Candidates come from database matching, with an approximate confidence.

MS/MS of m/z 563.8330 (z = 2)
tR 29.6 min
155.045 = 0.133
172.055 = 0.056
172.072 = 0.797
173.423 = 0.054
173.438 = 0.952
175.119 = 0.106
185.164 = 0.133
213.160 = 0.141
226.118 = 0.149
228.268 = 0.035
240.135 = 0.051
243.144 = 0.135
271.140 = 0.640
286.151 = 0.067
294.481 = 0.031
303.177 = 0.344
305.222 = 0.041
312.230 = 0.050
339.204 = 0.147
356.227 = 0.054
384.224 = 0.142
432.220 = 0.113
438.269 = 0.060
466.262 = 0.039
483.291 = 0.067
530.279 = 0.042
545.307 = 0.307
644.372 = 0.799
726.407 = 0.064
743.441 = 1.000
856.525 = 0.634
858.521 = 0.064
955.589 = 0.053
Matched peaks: {"y1": 175.12, "y2": 303.18, "y3": 432.22, "y4": 545.31, "y5": 644.37, "y6": 743.44, "y7": 856.53, "y8": 955.59, "b2": 172.07, "b3": 271.14, "b4": 384.22, "b5": 483.29, "y2-NH3": 286.15, "y6-NH3": 726.41, "b2-NH3": 155.05, "b5-NH3": 466.26, "a3": 243.14, "a4": 356.23, "internal-VL-CO": 185.16, "internal-VL": 213.16, "internal-VLV": 312.23}
Proposed peptide: GNVLVVIEQR [99%]
Elemental formula: C49H87N15O15
Share of listed intensity explained: 78%
Bonds covered: 8 of 9
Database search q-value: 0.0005

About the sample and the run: The sample is from Clostridioides difficile 630. Recorded for this sample: strain: 630; material: cell lysate; extract: RNA-bait pull-down eluate (streptavidin beads). Protein cleavage by trypsin. Mass spectrometer Orbitrap Fusion, fragmentation HCD.